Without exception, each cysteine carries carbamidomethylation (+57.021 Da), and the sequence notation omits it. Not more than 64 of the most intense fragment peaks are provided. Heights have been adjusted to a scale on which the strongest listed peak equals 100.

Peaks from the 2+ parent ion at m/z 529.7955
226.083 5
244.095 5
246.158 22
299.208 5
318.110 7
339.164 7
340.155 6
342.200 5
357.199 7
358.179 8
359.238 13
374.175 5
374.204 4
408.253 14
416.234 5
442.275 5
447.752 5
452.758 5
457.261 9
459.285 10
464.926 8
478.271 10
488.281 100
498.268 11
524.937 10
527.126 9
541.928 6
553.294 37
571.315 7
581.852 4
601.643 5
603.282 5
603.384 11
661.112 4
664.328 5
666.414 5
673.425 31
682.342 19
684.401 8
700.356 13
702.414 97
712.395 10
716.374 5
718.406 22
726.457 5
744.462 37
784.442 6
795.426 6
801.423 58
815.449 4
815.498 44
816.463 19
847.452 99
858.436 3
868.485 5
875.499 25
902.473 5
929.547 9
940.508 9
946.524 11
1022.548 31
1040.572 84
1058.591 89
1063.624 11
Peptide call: ENLK(+86.04)EIAR
How sure: 0.90
Modified residues: hydroxyisobutyrylation on K4
Monoisotopic mass: 1057.5768 Da
Precursor mass error: -0.3 ppm
Intensity explained: 44%
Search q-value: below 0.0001
Organism: Mus musculus
Measured neutral mass: 1057.576 Da
Stretches of unproven order: A7-R8
Peak labels: 246.158 [y2] | 359.238 [y3] | 488.281 [y4] | 702.414 [y5] | 815.498 [y6] | 408.253 [y6(2+)] | 929.547 [y7] | 244.095 [b2] | 571.315 [b4] | 700.356 [b5] | 684.401 [y5-18] | 226.083 [b2-18] | 339.164 [b3-18] | 340.155 [b3-17] | 553.294 [b4-18] | 682.342 [b5-18] | 795.426 [b6-18] | 1058.591 [prec]

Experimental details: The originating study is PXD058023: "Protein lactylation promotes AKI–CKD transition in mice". The sample derives from Mus musculus. Recorded for this sample: material: kidney. Protein digestion was performed with trypsin. Note that the instrument was timsTOF Pro. Fragment m/z values are singly charged equivalents where a charge could be assigned, and as recorded otherwise.